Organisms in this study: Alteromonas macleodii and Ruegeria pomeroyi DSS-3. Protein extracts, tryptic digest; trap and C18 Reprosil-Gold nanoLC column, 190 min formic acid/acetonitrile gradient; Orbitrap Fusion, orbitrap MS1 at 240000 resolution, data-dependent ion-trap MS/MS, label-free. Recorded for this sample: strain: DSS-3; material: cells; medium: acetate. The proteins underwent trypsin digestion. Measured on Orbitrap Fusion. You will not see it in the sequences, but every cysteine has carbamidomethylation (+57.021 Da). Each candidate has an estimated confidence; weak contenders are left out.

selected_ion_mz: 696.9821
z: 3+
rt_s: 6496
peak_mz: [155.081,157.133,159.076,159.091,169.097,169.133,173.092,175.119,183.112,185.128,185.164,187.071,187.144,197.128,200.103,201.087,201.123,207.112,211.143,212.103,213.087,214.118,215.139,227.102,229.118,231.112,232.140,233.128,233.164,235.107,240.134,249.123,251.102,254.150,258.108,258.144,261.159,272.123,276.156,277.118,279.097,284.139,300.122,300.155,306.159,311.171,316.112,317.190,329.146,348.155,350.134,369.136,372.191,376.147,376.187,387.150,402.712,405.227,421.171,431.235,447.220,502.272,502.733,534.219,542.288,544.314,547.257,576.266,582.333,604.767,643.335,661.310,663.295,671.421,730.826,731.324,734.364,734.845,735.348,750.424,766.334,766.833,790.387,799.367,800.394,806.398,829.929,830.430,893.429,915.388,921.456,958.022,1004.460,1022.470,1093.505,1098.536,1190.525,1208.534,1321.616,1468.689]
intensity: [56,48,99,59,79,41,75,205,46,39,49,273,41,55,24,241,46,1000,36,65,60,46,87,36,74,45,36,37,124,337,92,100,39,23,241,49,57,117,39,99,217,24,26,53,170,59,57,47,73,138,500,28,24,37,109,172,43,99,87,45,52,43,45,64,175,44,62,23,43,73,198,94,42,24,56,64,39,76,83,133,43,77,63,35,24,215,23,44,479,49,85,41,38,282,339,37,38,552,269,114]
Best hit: AYDAAEFLDAESYTHVMR - very high, 99%
PTMs: none; Molecular formula: C92H133N23O31S; Error: -0.7 ppm; Bonds covered: 16 of 17; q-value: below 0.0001; Protein match: Glutathione S-transferase family protein (SPO0953, Q5LUU9); Location: 225-242; Taxon: Ruegeria pomeroyi; Order taken from the database: A1-Y2
Peak identities: 207.11 is a2, 1208.53 is y10, 350.13 is b3, 893.43 is y7, 1093.51 is y9, 235.11 is b2, 1022.47 is y8, 187.07 is int. DA, 1321.62 is y11, 201.09 is int. AE, 258.11 is int. DAA, 279.10 is int. YD, 806.40 is y6, 175.12 is y1, 643.34 is y5, 542.29 is y4, 387.15 is int. DAAE, 306.16 is y2, 348.16 is int. AEF, 233.16 is int. FL-CO, 272.12 is int. AAE, 1468.69 is y12, 376.19 is int. FLD, 249.12 is int. EF-CO, 405.23 is y3, 277.12 is int. EF, 159.08 is int. DA-CO, 661.31 is y11++, 421.17 is b4, 735.35 is y12++ M+1, 734.85 is y12++, 173.09 is int. AE-CO, 229.12 is int. LD, 604.77 is y10++, 547.26 is y9++, 316.11 is int. DAE, 261.16 is int. FL, 300.16 is int. LDA, 447.22 is y7++, 201.12 is int. LD-CO, 502.73 is y8-H2O++, 251.10 is int. SY, 1190.53 is y10-H2O, 1004.46 is y8-H2O, 799.37 is y13++